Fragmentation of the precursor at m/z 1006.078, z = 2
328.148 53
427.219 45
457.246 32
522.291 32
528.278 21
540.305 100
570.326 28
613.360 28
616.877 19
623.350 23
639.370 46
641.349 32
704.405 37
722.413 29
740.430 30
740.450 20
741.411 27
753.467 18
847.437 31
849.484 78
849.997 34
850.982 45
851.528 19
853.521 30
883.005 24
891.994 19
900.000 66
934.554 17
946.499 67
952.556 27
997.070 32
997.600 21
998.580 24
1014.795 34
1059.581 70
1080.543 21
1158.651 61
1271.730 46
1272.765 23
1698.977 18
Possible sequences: {"VLTPETVLVLVNYIYFK": "99%"}
Modified residues: none
Molecular formula: C99H155N19O25
Theoretical neutral mass: 2010.1442 Da
Share of listed intensity explained: 66%
Bond coverage: 11 of 16
Species: Ovis aries
Observed mass: 2010.141 Da
Fragment annotation:
328.148 → int(TPE)
427.219 → int(PETV)
457.246 → y3
522.291 → b5-H2O
540.305 → b5
570.326 → y4
623.350 → b6-H2O
639.370 → int(PETVLV)
641.349 → b6
722.413 → b7-H2O
740.430 → b7
847.437 → y6
849.484 → y14^2
900.000 → y15^2
934.554 → b9-H2O
946.499 → y7
952.556 → b9
997.070 → p-H2O^2
1059.581 → y8
1158.651 → y9
1271.730 → y10

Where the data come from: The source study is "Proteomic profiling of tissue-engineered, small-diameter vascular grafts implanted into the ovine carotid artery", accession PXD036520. The biological material was derived from Ovis aries. Proteolysis: trypsin. What were the spectra measured on? timsTOF Pro.